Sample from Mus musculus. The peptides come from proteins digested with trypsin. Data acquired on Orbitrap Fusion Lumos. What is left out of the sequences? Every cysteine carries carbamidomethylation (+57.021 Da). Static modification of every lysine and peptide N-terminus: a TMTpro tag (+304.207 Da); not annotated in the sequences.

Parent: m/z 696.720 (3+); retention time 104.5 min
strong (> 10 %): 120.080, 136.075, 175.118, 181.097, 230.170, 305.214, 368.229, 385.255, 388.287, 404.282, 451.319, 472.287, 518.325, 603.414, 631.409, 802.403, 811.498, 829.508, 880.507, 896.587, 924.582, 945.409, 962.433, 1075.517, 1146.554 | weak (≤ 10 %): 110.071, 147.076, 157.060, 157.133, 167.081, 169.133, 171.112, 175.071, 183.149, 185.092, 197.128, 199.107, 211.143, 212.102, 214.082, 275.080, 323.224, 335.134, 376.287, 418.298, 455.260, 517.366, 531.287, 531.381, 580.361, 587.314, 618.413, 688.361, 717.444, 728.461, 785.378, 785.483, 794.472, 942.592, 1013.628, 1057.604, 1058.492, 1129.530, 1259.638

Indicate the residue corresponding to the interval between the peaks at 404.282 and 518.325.
The residue matching the gap of 114.043 is asparagine (N), residue mass 114.043.

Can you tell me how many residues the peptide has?
Its length is 16 residues.

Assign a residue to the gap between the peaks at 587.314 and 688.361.
Taking the difference yields 101.047, in agreement with threonine (T), residue mass 101.048.

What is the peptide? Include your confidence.
  VNLPTIALCNTDSPLR - 0.99

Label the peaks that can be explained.
631.409 = b3+; 518.325 = b2+; 811.498 = b5-H2O+; 829.508 = b5+; 962.433 = y8+; 472.287 = y4+; 1075.517 = y9+; 1146.554 = y10+; 802.403 = y7+; 404.282 = b1+; 305.214 = intact tag; 603.414 = a3+; 175.118 = y1+; 181.097 = internal PT-H2O; 368.229 = y3-NH3+; 924.582 = b6-H2O+; 945.409 = y8-NH3+; 385.255 = y3+; 688.361 = y6+; 587.314 = y5+; 1013.628 = b7+; 785.378 = y7-NH3+; 199.107 = internal PT; 1259.638 = y11+; 376.287 = a1+; 942.592 = b6+; 171.112 = internal PT-CO; 728.461 = b4+; 1129.530 = y10-NH3+; 185.092 = internal SP; 167.081 = internal SP-H2O; 455.260 = y4-NH3+; 211.143 = internal LP; 275.080 = internal CN; 183.149 = internal LP-CO; 1058.492 = y9-NH3+

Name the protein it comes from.
Small ribosomal subunit protein uS2 (Rpsa, P14206), residues 140 to 155.

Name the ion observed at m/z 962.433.
mz=962.433; ion=y8+; description=the last 8 residues (CNTDSPLR), charge 1+

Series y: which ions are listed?
y1, y3, y4, y5, y6, y7, y8, y9, y10 and y11.

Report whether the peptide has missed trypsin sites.
None present.